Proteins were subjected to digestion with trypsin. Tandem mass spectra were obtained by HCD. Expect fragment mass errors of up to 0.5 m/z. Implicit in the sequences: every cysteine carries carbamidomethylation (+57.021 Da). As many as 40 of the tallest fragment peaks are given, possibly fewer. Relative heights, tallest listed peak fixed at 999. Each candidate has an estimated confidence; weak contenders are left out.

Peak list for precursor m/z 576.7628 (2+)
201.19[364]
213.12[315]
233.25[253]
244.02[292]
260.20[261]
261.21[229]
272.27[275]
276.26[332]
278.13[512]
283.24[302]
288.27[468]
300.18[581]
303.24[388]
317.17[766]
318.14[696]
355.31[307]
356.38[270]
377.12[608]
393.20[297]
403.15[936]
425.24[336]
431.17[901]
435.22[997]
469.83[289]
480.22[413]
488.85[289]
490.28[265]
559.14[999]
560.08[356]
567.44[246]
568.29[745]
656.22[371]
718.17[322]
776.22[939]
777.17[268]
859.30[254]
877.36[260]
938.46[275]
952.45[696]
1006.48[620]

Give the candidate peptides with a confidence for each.
YRDPEDTEK
Estimated probability: 0.98
Could also be: none close

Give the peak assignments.
b3 at 435.22, b6 at 776.22, b8 at 1006.48, y3 at 377.12, y2 at 276.26, y6 at 718.17, b6 13C at 777.17, b7 at 877.36, b7-H2O at 859.30

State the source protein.
Threonine--tRNA ligase 1 (thrS, P18255), residues 426 to 434.

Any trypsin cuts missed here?
The count is 1, after R2.